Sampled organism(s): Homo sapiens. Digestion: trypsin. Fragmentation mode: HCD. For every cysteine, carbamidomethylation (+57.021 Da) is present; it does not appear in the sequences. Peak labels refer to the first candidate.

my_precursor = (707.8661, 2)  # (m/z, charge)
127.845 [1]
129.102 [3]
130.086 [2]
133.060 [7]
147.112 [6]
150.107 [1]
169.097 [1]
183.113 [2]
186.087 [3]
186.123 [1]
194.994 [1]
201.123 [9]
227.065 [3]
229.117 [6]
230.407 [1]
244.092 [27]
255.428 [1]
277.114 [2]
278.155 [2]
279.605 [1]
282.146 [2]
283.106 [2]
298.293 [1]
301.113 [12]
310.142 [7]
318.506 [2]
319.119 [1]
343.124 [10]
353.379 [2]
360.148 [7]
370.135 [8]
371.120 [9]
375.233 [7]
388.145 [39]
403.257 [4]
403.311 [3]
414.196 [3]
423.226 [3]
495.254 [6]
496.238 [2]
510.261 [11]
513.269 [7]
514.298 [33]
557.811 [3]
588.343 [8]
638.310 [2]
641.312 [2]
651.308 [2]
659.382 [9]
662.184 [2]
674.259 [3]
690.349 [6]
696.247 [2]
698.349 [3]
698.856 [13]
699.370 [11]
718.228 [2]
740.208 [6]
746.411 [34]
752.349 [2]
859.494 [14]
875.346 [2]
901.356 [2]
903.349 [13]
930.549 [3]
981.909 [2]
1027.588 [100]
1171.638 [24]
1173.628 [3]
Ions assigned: internal PA 169.10 | internal LS-H2O 183.11 | internal QG 186.09 | internal LS 201.12 | b2-NH3 227.07 | b2 244.09 | b3-H2O 283.11 | b3 301.11 | a4 360.15 | b4-H2O 370.14 | b4-NH3 371.12 | y3 375.23 | b4 388.15 | y10^2 514.30 | y11^2 557.81 | y5 588.34 | b7-H2O 651.31 | y6 659.38 | prec-H2O^2 698.86 | y7 746.41 | y8 859.49 | y10 1027.59 | y12 1171.64
Putative IDs:
1. DQGSPALSANVSLR (confidence 99%)
Modifications: none; Backbone bonds with an ion: 8 of 13; Order not shown by the fragments: D1-Q2, P5-A6, N10-V11, S12-R14